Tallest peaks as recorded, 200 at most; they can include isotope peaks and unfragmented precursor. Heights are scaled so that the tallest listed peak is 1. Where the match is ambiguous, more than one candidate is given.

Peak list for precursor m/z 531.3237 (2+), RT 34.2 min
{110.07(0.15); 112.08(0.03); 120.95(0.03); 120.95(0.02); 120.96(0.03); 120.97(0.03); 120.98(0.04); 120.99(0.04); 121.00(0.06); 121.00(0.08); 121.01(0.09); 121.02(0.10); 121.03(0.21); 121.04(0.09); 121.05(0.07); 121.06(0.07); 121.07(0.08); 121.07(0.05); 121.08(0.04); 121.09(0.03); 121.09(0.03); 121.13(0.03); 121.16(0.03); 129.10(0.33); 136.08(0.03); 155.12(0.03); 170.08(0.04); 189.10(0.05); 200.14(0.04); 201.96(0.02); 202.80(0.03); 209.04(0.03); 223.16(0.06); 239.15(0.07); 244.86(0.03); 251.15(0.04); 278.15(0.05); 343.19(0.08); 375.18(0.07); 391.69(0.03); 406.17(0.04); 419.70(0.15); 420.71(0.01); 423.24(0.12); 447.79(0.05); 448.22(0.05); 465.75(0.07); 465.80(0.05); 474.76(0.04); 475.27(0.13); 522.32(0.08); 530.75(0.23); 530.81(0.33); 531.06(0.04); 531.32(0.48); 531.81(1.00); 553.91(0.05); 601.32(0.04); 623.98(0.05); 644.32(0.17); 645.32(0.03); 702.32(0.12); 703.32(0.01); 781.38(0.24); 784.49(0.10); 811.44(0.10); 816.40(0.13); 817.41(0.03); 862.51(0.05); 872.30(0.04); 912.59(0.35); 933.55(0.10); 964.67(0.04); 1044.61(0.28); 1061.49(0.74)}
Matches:
  KATEKILKM: very likely
Modified residues: none; Molecular formula: C47H88N12O13S; Theoretical neutral mass: 1060.6315 Da; Precursor error: +1.3 ppm; Bond coverage: 4 of 8; Species: Homo sapiens; Precursor neutral mass: 1060.633 Da; Residues whose order the peaks leave open: T3-L7
Peak assignments: 200.14 b2; 278.15 y2; 423.24 y7-NH3²⁺; 447.79 b8-H2O²⁺; 522.32 p-H2O²⁺; 531.32 p²⁺; 784.49 b7; 862.51 y7; 912.59 b8; 933.55 y8

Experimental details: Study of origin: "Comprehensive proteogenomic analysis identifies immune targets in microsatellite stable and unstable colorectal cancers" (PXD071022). The biological source of the sample is Homo sapiens. The sample: material: primary tumor tissue (colon); clinical group: mucinous adenocarcinoma; extract: HLA class I peptides (W6/32 immunoprecipitation). Was there a digestion step? No, the peptides were measured without protease treatment. Which instrument? Orbitrap Ascend.